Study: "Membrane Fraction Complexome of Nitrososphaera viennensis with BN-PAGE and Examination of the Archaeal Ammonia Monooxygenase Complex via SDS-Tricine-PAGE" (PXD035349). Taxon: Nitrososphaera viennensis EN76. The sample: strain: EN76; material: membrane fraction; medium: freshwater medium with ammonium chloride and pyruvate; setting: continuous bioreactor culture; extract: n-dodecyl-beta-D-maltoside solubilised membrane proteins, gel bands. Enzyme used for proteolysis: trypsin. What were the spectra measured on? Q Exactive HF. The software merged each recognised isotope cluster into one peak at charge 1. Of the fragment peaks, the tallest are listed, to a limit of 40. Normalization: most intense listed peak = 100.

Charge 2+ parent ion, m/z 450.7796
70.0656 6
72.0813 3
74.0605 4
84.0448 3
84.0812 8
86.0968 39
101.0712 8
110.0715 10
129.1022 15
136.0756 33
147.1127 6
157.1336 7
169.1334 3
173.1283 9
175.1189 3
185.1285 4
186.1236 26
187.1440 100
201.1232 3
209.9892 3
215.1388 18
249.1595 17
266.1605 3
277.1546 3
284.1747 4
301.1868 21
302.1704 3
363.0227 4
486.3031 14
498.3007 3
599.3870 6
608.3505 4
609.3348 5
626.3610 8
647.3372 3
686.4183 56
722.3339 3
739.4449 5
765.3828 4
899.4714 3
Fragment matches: a2 at 187.1440 | y7 at 686.4183 | imm(L/I) at 86.0968 | y2-H2O at 186.1236 | y3 at 301.1868 | b2 at 215.1388 | y1-H2O at 129.1022 | y5 at 486.3031 | internal-IS-CO at 173.1283 | imm(K-NH3) at 84.0812 | imm(P) at 70.0656 | y6 at 599.3870 | y1 at 147.1127 | a1 at 74.0605 | internal-IS at 201.1232 | b3 at 302.1704
Interpretation: TISIGKPGK (very high)
Precursor error: +0.7 ppm
Explained intensity: 70%
Bonds covered: 5 of 8
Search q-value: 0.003
Precursor neutral mass: 899.545 Da
Cleavage: one end was not made by the enzyme
Residues whose order the peaks leave open: T1-I2, G5-K6, P7-G8